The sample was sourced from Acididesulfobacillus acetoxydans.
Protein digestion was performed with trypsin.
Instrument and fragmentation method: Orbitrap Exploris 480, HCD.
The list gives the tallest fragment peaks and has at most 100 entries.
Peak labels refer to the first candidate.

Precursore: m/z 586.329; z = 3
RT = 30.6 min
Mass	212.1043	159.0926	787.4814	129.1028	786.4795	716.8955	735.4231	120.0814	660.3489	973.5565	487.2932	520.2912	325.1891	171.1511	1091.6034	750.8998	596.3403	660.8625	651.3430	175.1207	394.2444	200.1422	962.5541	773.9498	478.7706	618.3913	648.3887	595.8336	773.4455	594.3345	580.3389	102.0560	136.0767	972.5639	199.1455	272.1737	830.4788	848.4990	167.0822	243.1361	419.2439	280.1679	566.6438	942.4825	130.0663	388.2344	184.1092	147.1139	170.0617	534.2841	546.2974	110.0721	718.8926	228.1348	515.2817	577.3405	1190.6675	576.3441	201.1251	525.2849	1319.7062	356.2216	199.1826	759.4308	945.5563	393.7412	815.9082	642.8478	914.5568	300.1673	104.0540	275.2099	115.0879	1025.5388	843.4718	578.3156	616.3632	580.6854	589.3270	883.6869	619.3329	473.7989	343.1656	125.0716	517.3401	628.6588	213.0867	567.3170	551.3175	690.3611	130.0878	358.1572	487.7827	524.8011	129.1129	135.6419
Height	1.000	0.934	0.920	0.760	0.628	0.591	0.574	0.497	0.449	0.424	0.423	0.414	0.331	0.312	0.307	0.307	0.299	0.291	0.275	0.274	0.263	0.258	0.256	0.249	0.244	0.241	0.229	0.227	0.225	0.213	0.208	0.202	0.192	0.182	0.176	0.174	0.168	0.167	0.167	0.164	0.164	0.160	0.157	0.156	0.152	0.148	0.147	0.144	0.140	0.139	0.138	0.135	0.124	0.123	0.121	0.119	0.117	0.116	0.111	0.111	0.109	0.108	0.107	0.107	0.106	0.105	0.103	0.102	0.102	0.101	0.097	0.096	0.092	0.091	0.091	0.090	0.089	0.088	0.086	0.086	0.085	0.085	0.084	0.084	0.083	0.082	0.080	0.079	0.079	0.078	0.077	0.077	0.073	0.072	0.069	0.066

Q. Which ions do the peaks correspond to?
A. imm E at 102.06; imm F at 120.08; imm R at 129.11; y1 at 175.12; a2 at 184.11; b2 at 212.10; y2 at 272.17; b3 at 325.19; internal-VEN at 343.17; internal-ILE at 356.22; y3 at 419.24; y4 at 520.29; y9 2+ at 546.30; b5 at 567.32; y10 2+ at 595.83; y10 2+ M+1 at 596.34; b11 2+ at 619.33; y5 at 648.39; y11-H2O 2+ at 651.34; y11 2+ at 660.35; b12-H2O 2+ at 660.86; y12 2+ at 716.90; y6 at 735.42; y13 2+ at 773.45; y13 2+ M+1 at 773.95; y7-H2O at 830.48; y7 at 848.50; y8 at 962.55; y9 at 1091.60; y10 at 1190.67; y11 at 1319.71

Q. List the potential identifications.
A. PNILEVENLSKTFPR
Probability correct: 0.99

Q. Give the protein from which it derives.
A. ABC transporter (DEACI_3480, A0A8S0WA09), residues 2 to 16.